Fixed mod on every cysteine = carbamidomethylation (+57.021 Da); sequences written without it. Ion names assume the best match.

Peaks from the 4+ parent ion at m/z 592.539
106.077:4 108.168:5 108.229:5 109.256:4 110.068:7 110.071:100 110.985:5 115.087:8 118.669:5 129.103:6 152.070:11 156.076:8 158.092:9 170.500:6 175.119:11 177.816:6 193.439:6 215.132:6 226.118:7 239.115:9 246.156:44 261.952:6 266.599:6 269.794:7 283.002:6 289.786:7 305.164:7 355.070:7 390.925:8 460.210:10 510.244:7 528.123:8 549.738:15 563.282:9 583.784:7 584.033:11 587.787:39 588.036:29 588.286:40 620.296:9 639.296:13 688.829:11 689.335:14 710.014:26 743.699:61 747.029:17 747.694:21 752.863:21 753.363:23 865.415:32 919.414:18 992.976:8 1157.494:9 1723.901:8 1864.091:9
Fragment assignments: nothing assigned
Ranked matches: none found
Precursor neutral mass: 2366.127 Da

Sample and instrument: The sample derives from Borreliella burgdorferi. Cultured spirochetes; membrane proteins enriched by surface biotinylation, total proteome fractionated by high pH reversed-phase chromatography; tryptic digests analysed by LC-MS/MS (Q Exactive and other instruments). Conditions of this sample: run type: fraction series; strain: B31-5A4; extract: total proteome, high pH reversed-phase fractionation; fraction: fraction 2.